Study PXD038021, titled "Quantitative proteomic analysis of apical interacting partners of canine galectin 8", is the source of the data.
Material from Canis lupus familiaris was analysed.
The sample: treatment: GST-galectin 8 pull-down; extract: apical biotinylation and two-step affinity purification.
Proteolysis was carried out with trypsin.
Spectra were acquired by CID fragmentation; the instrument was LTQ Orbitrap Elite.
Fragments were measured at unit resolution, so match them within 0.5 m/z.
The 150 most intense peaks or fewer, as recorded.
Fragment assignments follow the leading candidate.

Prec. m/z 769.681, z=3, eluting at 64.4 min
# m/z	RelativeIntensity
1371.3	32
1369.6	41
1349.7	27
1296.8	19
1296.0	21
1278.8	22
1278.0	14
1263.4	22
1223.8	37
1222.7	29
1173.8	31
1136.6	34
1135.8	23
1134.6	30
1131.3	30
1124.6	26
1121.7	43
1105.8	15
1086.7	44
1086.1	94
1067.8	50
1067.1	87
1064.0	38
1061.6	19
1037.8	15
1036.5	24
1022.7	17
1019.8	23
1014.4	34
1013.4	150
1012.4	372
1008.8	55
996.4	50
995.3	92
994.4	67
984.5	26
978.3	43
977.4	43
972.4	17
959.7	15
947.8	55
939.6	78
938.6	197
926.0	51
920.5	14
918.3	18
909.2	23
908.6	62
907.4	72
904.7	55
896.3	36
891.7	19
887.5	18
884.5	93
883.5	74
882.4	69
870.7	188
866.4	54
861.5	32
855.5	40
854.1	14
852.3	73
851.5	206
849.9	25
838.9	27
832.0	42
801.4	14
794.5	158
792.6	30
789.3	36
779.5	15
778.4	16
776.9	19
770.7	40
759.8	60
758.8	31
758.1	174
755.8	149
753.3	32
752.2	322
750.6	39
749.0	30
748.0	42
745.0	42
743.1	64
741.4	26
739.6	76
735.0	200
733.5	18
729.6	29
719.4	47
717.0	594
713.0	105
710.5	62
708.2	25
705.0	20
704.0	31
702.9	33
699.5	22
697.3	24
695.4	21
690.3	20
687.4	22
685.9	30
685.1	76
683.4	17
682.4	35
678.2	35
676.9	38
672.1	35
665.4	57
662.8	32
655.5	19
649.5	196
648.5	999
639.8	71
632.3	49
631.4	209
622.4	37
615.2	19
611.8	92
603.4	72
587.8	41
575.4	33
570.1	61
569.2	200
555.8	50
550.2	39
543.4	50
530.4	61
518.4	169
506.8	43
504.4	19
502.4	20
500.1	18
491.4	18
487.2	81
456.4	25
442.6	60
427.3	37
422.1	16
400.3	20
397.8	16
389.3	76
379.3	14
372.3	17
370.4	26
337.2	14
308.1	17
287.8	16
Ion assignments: 389.3 [y3]; 518.4 [y4]; 543.4 [y9(2+)]; 569.2 [b4]; 570.1 [b4 isotope]; 611.8 [b10(2+)]; 631.4 [y5]; 632.3 [y5 isotope]; 648.5 [y11(2+)]; 713.0 [y12(2+)]; 752.2 [b6-H2O]; 753.3 [b6-H2O isotope]; 794.5 [y6]; 851.5 [y7]; 852.3 [y7 isotope]; 938.6 [y8]; 939.6 [y8 isotope]; 995.3 [b8-NH3]; 996.4 [b8-NH3 isotope]; 1012.4 [b8]; 1013.4 [b8 isotope]; 1067.1 [b18(2+)]; 1369.6 [b11]
Peptide: QC(triox)C(cam)ESNLEPLFSGYIETLR
Probability: 0.85
Competing matches: none of these [0.15]
Mods: trioxidation on C2 and carbamidomethylation on C3; Chemical formula: C97H151N25O36S2; Matched intensity: 40%; Bonds covered: 11 of 18; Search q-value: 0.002; Order taken from the database: Q1-E4, S5-L7, P9-L10, T17-L18